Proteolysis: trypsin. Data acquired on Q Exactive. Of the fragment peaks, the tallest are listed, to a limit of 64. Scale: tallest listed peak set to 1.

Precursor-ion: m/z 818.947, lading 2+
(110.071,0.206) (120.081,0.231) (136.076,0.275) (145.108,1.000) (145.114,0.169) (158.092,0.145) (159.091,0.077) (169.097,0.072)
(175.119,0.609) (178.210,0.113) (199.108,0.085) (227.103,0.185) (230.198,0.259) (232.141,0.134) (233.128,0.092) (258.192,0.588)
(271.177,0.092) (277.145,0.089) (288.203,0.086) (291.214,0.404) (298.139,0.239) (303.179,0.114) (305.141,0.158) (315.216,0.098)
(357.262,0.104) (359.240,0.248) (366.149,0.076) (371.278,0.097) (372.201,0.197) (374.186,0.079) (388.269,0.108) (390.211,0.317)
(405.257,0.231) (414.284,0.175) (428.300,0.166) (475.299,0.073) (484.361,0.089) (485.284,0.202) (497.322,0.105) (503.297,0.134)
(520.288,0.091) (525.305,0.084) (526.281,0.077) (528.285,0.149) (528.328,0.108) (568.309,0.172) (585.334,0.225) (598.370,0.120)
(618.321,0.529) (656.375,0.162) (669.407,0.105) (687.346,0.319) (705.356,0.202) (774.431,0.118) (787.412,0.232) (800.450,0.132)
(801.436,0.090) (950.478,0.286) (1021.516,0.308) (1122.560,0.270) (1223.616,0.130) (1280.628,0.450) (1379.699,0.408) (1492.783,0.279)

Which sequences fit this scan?
[+144.1021]-IVGTTAYMAPEALR, confident

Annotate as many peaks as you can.
136.076 Y immonium | 145.108 tag ion | 158.092 y1-NH3 | 169.097 AP internal | 175.119 y1 | 199.108 PE-CO internal | 227.103 PE internal | 230.198 a1 | 258.192 b1 | 271.177 y2-NH3 | 288.203 y2 | 298.139 APE internal | 357.262 b2 | 359.240 y3 | 366.149 AYM internal | 414.284 b3 | 497.322 b4-H2O | 568.309 y5-NH3 | 585.334 y5 | 598.370 b5-H2O | 656.375 y6 | 669.407 b6-H2O | 787.412 y7 | 950.478 y8 | 1021.516 y9 | 1122.560 y10 | 1223.616 y11 | 1280.628 y12 | 1379.699 y13

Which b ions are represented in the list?
b1, b2 and b3.

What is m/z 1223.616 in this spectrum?
The peak at m/z 1223.616 belongs to y11, i.e. the last 11 residues (TTAYMAPEALR), charge 1+.

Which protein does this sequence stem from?
Interleukin-1 receptor-associated kinase 4 (Irak4, Q8R4K2), residues 348 to 361.